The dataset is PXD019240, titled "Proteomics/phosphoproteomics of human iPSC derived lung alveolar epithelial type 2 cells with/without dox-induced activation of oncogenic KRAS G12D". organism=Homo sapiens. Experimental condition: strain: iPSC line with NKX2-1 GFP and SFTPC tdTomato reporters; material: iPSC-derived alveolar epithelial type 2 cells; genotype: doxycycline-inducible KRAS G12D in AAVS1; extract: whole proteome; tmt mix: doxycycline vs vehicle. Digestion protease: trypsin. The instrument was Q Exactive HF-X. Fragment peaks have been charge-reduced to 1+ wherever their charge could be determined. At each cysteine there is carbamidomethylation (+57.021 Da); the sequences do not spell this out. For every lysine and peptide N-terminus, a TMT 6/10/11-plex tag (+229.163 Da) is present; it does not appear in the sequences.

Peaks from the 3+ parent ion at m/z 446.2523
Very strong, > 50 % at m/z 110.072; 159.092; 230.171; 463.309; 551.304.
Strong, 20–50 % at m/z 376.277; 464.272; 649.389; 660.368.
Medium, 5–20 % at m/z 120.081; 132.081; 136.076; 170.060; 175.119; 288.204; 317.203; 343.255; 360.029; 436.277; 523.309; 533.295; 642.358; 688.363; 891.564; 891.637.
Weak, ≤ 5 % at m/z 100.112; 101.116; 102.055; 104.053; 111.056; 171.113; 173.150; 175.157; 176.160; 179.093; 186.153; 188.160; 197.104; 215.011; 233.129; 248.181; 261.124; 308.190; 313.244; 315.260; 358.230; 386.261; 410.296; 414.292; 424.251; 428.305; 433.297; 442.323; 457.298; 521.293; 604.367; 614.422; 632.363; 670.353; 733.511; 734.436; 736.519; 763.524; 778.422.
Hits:
1. SFSHWSK (99%)
Elemental formula: C57[13C]8H95N13[15N]2O15
Calculated monoisotopic mass: 1335.7341 Da
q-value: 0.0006
Protein match: Zinc finger protein 787 (ZNF787, Q6DD87)
Measured neutral mass: 1335.735 Da
Assigned peaks:
- immonium H, 110.072
- immonium F, 120.081
- immonium W, 159.092
- whole tag, 230.171
- b1, 317.203
- y1, 376.277
- a2, 436.277
- y2, 463.309
- b2, 464.272
- a3, 523.309
- b3-18, 533.295
- b3, 551.304
- y3-17, 632.363
- y3, 649.389
- a4, 660.368
- b4-18, 670.353
- b4, 688.363